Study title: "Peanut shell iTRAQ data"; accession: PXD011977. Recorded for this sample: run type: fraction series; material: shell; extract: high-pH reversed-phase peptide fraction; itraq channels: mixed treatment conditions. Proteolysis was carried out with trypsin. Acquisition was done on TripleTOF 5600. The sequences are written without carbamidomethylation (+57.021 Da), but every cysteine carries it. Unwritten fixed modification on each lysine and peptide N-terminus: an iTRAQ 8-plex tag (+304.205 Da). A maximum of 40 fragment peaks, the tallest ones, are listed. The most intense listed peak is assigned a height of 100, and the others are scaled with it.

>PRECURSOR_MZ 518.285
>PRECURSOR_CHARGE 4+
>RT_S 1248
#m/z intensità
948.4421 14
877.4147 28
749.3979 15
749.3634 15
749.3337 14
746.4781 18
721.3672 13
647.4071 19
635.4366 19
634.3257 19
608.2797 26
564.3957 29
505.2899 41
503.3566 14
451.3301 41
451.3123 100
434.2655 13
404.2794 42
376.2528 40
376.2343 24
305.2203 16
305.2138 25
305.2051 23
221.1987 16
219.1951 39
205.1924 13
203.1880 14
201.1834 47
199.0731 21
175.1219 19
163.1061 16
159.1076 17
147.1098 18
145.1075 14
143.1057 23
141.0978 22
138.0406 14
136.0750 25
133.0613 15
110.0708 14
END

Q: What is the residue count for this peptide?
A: The peptide has 14 residues.

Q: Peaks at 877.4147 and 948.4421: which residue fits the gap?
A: The gap comes to 71.0274. The residue that fits is alanine (A), residue mass 71.0371.

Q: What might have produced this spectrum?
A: AEEDQASSEIAALK
Confidence in the match: 90%
Runners-up: nothing close

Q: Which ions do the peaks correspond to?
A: 376.25 b1, 451.31 y1, 505.29 b2, 564.40 y2, 634.33 b3, 635.44 y3, 721.37 a4, 749.36 b4, 877.41 b5, 948.44 b6

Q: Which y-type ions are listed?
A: y1, y2 and y3.

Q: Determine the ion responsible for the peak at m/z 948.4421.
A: Ion b6 is the peak at m/z 948.4421: the first 6 residues (AEEDQA), charge 1+.

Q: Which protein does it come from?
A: GB1/RHD3-type G domain-containing protein (Ahy_A03g011504, A0A445DQX3), residues 606 to 619; number of other genes with the same peptide: 1.